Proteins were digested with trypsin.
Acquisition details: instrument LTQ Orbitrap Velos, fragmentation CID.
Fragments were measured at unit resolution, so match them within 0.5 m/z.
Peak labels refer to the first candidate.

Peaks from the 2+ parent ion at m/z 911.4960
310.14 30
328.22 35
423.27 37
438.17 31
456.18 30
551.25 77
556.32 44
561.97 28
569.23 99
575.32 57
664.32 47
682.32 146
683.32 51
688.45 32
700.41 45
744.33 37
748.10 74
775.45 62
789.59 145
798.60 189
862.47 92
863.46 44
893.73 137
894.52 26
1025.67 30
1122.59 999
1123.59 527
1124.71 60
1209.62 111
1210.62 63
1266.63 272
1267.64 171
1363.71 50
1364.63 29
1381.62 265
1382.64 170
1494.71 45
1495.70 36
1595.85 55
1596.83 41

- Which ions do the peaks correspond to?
  y5	575.32
y6 +L	688.45
y7 +S	775.45
y8 +S	862.47
y9 +Y	1025.67
y10 +P	1122.59
y10^2	561.97
y11 +S	1209.62
y12 +G	1266.63
y13 +D	1381.62
y14 +I	1494.71
y14^2	748.10
y15 +T	1595.85
y15^2	798.60
b3 +LIT	328.22
b5 +ID	556.32
b7 +GS	700.41
y13-H2O	1363.71
y15-H2O^2	789.59
b3-H2O	310.14
b4-H2O	423.27
b7-H2O	682.32
y8 iso1	863.46
y10 iso1	1123.59
y11 iso1	1210.62
y12 iso1	1267.64
y13 iso1	1382.64
y14 iso1	1495.70
y15 iso1	1596.83

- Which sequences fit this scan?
  1. LITIDGSPYSSLSEVLK [99%]

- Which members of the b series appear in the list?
  b3, b5 and b7.

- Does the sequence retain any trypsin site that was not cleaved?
  None present.

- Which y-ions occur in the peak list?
  y5, y6, y7, y8, y9, y10, y11, y12, y13, y14 and y15.